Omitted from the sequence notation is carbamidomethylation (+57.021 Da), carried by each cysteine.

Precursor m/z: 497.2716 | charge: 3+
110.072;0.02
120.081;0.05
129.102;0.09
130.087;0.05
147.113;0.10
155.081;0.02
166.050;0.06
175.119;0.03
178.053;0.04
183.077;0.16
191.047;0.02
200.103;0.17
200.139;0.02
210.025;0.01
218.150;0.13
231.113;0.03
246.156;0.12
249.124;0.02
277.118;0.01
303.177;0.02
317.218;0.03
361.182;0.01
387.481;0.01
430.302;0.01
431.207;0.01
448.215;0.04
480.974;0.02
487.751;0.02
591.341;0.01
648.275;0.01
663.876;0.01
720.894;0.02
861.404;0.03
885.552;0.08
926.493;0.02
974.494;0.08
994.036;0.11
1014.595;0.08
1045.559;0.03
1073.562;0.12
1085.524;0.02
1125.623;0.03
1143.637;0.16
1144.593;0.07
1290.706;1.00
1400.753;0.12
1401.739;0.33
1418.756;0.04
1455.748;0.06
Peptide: AQFEEERVALVAK
Chance of being right: 99%
Modifications: none
Precursor mass error: -0.5 ppm
Explained intensity: 71%
Bond coverage: 9 of 12
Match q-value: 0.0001
Source protein: Elongation factor Ts (tsf, P0A6P3)
Location: 113-125
Precursor neutral mass: 1488.793 Da
Labelled peaks: 120.08 is Imm-F, 129.10 is y1-H2O, 130.09 is y1-NH3, 147.11 is y1, 183.08 is b2-NH3, 200.10 is b2, 200.14 is y2-H2O, 218.15 is y2, 249.12 is int(FE-CO), 277.12 is int(FE), 317.22 is y3, 430.30 is y4, 885.55 is y8, 1014.60 is y9, 1125.62 is y10-H2O, 1143.64 is y10, 1290.71 is y11, 1400.75 is y12-H2O, 1401.74 is y12-NH3, 1418.76 is y12

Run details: Taxon: Escherichia coli. The sample: strain: chi1488 (minicell-producing); material: minicells (cell poles); extract: anti-GFP pull-down of MS2-GFP-bound RNA, on-bead tryptic digest. The protein sample was treated with trypsin for digestion. Run on Q Exactive Plus. Where isotope peaks gave a fragment's charge, it was converted to its singly charged m/z.